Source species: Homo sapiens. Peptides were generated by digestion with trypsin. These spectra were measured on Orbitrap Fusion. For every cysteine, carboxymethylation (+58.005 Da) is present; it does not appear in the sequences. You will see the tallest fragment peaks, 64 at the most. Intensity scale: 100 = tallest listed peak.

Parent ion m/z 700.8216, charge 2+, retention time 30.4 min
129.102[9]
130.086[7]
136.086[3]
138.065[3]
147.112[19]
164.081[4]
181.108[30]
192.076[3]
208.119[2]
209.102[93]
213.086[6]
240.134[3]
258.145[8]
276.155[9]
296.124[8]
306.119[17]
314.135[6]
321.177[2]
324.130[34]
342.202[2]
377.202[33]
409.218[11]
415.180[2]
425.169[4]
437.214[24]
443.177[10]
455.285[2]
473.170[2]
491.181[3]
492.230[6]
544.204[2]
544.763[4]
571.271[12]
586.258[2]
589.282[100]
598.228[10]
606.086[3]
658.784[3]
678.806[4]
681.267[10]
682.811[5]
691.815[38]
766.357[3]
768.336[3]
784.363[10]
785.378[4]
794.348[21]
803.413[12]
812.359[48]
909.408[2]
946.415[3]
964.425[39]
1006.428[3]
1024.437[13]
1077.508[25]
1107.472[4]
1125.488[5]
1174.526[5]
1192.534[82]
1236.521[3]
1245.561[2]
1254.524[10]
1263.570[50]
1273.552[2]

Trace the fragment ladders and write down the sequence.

The precursor ion at m/z 700.8216 carries charge 2+, so its neutral mass is 1399.629 Da.

y series (read from the C-terminus; start 19.018, water plus a proton):
y1 147.112: +128.094 = K
y2 276.155: +129.043 = E
y3 377.202: +101.047 = T
y4 492.230: +115.028 = D
y5 589.282: +97.052 = P
y7 803.413: +214.131 = a gap consistent with L/I + T
y8 964.425: +161.012 = C(+58.01)
y9 1077.508: +113.083 = L/I
y10 1192.534: +115.026 = D
y11 1263.570: +71.036 = A
Spacing between the final y ion and MH+: 137.07 = H

From the N-terminus, the b series, with one proton (1.007) as its origin:
b2 209.102: +208.095 = a gap consistent with A + H
b3 324.130: +115.028 = D
b4 437.214: +113.084 = L/I
b5 598.228: +161.014 = C(+58.01)
b7 812.359: +214.131 = a gap consistent with L/I + T
b8 909.408: +97.049 = P
b9 1024.437: +115.029 = D
b10 1125.488: +101.051 = T
b11 1254.524: +129.036 = E
Interval from the last b ion to the full peptide (MH+ less H2O): 128.10 = K

Combined: HADLC[gap 214.131]PDTEK. These steps give only the mass of each gap. Mass does not tell L from I, so L stands for either.

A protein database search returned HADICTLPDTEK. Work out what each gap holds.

214.131 = TL (calculated 214.132)
Total: 1399.629 Da calculated, 1399.629 Da from the precursor.

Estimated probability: 0.99
Peak assignments: 129.102 = y1-H2O | 130.086 = y1-NH3 | 147.112 = y1 | 181.108 = a2 | 209.102 = b2 | 213.086 = internal PD | 258.145 = y2-H2O | 276.155 = y2 | 296.124 = internal PDT-H2O | 306.119 = b3-H2O | 314.135 = internal PDT | 324.130 = b3 | 377.202 = y3 | 409.218 = a4 | 437.214 = b4 | 443.177 = internal PDTE | 491.181 = internal DICT | 492.230 = y4 | 571.271 = y5-H2O | 589.282 = y5 | 598.228 = b5 | 681.267 = b6-H2O | 691.815 = precursor-H2O^2+ | 784.363 = a7 | 794.348 = b7-H2O | 803.413 = y7 | 812.359 = b7 | 909.408 = b8 | 946.415 = y8-H2O | 964.425 = y8 | 1006.428 = b9-H2O | 1024.437 = b9 | 1077.508 = y9 | 1107.472 = b10-H2O | 1125.488 = b10 | 1174.526 = y10-H2O | 1192.534 = y10 | 1236.521 = b11-H2O | 1245.561 = y11-H2O | 1254.524 = b11 | 1263.570 = y11